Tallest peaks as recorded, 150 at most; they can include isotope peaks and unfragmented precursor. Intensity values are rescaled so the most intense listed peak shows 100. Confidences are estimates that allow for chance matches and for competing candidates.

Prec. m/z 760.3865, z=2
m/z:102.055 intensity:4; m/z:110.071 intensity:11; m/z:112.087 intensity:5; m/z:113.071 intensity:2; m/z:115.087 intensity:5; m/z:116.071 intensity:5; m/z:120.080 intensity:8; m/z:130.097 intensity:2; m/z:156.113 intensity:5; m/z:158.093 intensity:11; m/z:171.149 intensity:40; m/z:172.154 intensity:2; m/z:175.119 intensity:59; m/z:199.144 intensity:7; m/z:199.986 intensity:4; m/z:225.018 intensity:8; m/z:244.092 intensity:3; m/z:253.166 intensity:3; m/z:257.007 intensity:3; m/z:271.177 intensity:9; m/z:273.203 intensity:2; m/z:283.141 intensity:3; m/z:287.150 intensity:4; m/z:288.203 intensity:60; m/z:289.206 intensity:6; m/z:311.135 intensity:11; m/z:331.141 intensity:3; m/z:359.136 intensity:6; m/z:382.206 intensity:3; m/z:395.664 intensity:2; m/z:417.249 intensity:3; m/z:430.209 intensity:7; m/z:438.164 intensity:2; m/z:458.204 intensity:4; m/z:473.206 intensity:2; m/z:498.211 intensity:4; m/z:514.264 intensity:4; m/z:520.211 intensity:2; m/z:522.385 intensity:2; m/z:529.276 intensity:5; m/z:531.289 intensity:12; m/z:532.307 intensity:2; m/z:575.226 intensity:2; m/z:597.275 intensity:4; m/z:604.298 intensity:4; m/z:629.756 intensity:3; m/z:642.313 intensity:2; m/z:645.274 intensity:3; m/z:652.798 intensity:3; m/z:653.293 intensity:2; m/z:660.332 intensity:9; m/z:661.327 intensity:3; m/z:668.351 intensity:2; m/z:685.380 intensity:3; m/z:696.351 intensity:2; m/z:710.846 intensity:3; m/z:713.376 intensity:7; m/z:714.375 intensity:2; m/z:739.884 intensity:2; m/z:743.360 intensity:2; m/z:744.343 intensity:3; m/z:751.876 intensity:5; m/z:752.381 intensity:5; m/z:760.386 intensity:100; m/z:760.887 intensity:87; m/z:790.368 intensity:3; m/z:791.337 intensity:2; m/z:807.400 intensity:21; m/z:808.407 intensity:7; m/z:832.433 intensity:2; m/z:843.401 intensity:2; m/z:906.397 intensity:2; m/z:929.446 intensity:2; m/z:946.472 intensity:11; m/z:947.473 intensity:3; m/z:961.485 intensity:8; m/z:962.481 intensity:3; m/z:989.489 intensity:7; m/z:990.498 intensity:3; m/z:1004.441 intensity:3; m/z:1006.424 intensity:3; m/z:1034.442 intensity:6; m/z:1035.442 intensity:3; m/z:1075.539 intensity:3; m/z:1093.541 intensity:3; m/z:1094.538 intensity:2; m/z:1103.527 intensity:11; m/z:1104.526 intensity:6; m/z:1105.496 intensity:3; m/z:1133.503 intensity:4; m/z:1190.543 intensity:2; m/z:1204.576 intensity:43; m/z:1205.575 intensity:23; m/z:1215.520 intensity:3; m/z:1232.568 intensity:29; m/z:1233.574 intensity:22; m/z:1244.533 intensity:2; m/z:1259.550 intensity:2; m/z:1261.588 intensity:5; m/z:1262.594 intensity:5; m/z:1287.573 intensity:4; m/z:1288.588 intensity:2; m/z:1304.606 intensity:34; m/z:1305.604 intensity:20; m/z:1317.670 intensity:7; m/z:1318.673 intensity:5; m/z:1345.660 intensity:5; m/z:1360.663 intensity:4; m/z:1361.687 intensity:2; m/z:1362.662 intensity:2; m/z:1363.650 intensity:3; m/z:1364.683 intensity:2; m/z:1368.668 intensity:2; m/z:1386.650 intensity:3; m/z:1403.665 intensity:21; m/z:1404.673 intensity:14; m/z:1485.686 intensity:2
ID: VVD[Dehydrated]GGFRFENEIR [90%]
Modifications: dehydration on D3
Elemental formula: C68H102N20O20
Monoisotopic mass: 1518.7579 Da
Share of listed intensity explained: 80%
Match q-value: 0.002
Precursor neutral mass: 1518.758 Da
Assigned peaks: 102.055: imm. E, 112.087: imm. R-NH3, 120.080: imm. F, 158.093: y1-NH3, 171.149: a2, 172.154: a2 iso1, 175.119: y1, 199.144: b2, 244.092: internal EN, 271.177: y2-NH3, 288.203: y2, 289.206: y2 iso1, 311.135: internal VD[Dehydrated]GG, 359.136: internal D[Dehydrated]GGF, 417.249: y3, 514.264: y4-NH3, 531.289: y4, 604.298: y10-NH3++, 642.313: y5-H2O, 652.798: y11-NH3++, 660.332: y5, 661.327: y11++, 685.380: a7, 696.351: b7-NH3, 710.846: y12++, 713.376: b7, 714.375: b7 iso1, 751.876: p-NH3++, 752.381: p-NH3++ iso1, 760.386: p++, 760.887: p++ iso1, 790.368: y6-NH3, 807.400: y6, 808.407: y6 iso1, 946.472: y7-NH3, 947.473: y7-NH3 iso1, 961.485: a9, 962.481: a9 iso1, 989.489: b9, 990.498: b9 iso1, 1075.539: a10, 1093.541: y8-NH3, 1094.538: y8-NH3 iso1, 1103.527: b10, 1104.526: b10 iso1, 1204.576: a11, 1205.575: a11 iso1, 1232.568: b11, 1233.574: b11 iso1, 1304.606: y11-NH3, 1305.604: y11-NH3 iso1, 1345.660: b12, 1403.665: y12-NH3, 1404.673: y12-NH3 iso1

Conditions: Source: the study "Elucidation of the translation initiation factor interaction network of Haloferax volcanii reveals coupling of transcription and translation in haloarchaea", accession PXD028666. Sample species: Haloferax volcanii. Sample conditions: material: cytoplasmic extract, nickel affinity eluate; extract: His6-tag co-affinity isolation, tryptic digest. Digestion was done with trypsin. Data were collected with HCD fragmentation on LTQ Orbitrap Velos.